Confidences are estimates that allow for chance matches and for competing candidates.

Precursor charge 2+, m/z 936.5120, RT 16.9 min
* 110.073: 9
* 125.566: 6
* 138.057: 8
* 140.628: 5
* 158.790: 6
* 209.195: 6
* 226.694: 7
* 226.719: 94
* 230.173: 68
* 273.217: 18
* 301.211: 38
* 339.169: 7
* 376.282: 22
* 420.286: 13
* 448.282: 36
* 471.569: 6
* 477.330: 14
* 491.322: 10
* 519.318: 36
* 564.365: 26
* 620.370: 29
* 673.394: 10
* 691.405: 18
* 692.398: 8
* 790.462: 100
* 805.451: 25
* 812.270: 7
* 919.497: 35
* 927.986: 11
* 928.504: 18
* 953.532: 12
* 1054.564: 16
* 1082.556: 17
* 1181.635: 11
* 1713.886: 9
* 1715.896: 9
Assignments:
y1 +K[TMT6plex]	376.28
y2 +T	477.33
y3 +S	564.37
y5 +PE	790.46
y6 +Y	953.53
b1 +[TMT6plex]-A	301.21
b2 +F	448.28
b3 +A	519.32
b4 +T	620.37
b5 +A	691.41
b6 +N	805.45
b7 +N	919.50
b8 +Y	1082.56
b5-18	673.39
a1	273.22
a2	420.29
a3	491.32
a8	1054.56
p-17^2+	927.99
intact tag	230.17
b5 iso1	692.40
Hits:
- [TMT6plex]-AFATANNYPESTK[TMT6plex]: 0.99
Modified residues: a TMT 6/10/11-plex tag on the N-terminus and a TMT 6/10/11-plex tag on K13; Calculated mass: 1870.9831 Da; Share of listed intensity explained: 73%; Bonds covered: 11 of 12; Observed mass: 1871.009 Da; Order taken from the database: P9-E10

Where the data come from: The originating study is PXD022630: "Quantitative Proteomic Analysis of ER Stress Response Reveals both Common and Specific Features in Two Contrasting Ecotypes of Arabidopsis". organism=Arabidopsis thaliana. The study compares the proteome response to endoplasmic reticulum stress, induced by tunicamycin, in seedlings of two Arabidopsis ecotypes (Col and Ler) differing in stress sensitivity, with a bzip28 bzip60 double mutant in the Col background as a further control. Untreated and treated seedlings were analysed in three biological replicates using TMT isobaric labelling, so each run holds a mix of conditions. Sample details: material: whole seedlings. Protease for the digest: trypsin. Peptides were fragmented with HCD and the spectra were recorded on Q Exactive.